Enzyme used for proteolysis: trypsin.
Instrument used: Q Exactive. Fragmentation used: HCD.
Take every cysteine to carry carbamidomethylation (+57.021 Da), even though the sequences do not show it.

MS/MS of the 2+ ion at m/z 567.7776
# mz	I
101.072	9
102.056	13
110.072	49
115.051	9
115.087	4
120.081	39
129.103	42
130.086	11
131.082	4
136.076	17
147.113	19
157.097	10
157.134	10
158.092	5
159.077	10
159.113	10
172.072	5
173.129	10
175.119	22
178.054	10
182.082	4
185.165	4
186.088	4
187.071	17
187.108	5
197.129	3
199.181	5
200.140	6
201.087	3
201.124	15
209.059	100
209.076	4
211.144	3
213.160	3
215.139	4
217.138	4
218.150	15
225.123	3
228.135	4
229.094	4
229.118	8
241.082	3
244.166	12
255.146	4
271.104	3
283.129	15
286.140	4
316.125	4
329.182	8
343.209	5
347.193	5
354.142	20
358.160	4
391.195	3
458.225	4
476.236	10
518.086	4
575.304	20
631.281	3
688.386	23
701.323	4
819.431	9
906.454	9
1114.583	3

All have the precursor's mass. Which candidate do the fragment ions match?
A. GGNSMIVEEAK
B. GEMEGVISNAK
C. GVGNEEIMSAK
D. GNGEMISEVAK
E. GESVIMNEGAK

Answer: A
b and y ions with a match: 11 for A, 4 for B, 3 for C, 5 for D and 3 for E.

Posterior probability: 99%
Annotation: 129.103 (y1-H2O), 688.386 (y6), 575.304 (y5), 147.113 (y1), 201.124 (y2-NH3), 218.150 (y2), 102.056 (Imm-E), 130.086 (y1-NH3), 476.236 (y4), 906.454 (y8), 115.051 (b2), 819.431 (y7), 329.182 (y3-H2O), 200.140 (y2-H2O), 347.193 (y3), 458.225 (y4-H2O), 358.160 (int(VEE)), 316.125 (b4), 229.094 (b3)